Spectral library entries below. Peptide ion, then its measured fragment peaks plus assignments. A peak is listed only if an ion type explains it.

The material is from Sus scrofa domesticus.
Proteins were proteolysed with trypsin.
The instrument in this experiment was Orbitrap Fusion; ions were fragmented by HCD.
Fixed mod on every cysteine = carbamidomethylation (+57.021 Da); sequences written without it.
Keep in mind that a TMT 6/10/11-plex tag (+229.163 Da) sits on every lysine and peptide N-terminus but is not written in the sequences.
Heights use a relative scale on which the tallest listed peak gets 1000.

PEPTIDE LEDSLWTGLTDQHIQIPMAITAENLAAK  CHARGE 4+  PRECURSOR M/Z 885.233
  1190.112 / 117 = b19^2
  1131.597 / 536 = b8
  1040.548 / 673 = b16^2
  1031.543 / 121 = b16-H2O^2
  984.006 / 685 = b15^2
  973.517 / 181 = b6
  919.976 / 262 = b14^2
  863.435 / 344 = b13^2
  787.440 / 261 = b5
  745.475 / 199 = y5
  631.433 / 191 = y4
  587.323 / 195 = b3
  518.349 / 1000 = y3
  447.312 / 983 = y2
  376.275 / 797 = y1
  300.137 / 210 = internal-PMA
  230.170 / 488 = intact tag
  110.071 / 126 = immonium H
Probability: 99%

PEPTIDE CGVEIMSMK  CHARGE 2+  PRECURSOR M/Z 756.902
  1123.602 / 52 = y8
  1006.495 / 80 = b7
  967.517 / 66 = y6
  919.460 / 75 = b6
  838.476 / 49 = y5
  788.417 / 110 = b5
  747.901 / 46 = precursor-H2O^2
  725.388 / 104 = y4
  675.333 / 191 = b4
  594.349 / 87 = y3
  546.292 / 80 = b3
  518.296 / 67 = a3
  507.318 / 66 = y2
  447.223 / 75 = b2
  390.201 / 82 = b1
  376.276 / 379 = y1
  362.206 / 63 = a1
  230.170 / 1000 = intact tag
Probability: 99%

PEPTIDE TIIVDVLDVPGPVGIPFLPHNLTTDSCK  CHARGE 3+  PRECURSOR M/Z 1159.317
  1401.695 / 212 = y10
  1197.726 / 482 = b9
  1167.584 / 155 = y8
  1140.604 / 77 = y19^2 isotope
  1140.100 / 48 = y19^2
  1098.657 / 1000 = b8
  1053.541 / 146 = y7
  983.631 / 178 = b7
  940.458 / 323 = y6
  879.954 / 157 = y13^2
  870.548 / 424 = b6
  839.409 / 163 = y5
  771.480 / 889 = b5
  738.363 / 92 = y4
  701.352 / 307 = y10^2
  692.845 / 79 = y10-NH3^2
  656.453 / 309 = b4
  652.825 / 117 = y9^2
  623.337 / 351 = y3
  557.385 / 412 = b3
  536.305 / 49 = y2
  529.389 / 54 = a3
  521.307 / 273 = internal-PGPVGI
  462.245 / 72 = internal-LPHN
  444.301 / 366 = b2
  416.306 / 63 = a2
  408.223 / 540 = internal-PGPVG
  376.275 / 179 = y1
  367.233 / 55 = internal-PVGI
  358.211 / 67 = internal-IPF
  351.202 / 239 = internal-VPGP
  349.161 / 71 = internal-PHN
  331.217 / 181 = b1
  328.186 / 64 = internal-IVD
  311.171 / 53 = internal-GPVG
  254.149 / 140 = internal-VPG
  252.133 / 56 = internal-PGP
  245.128 / 281 = internal-PF
  235.118 / 255 = internal-PH
  230.169 / 293 = intact tag
  217.133 / 150 = internal-PF-CO
  215.102 / 50 = internal-VD
  207.123 / 74 = internal-PH-CO
  197.128 / 63 = internal-VP
  169.133 / 129 = internal-VP-CO
  155.081 / 119 = internal-PG
  120.080 / 54 = immonium F
  110.071 / 100 = immonium H
Probability: 99%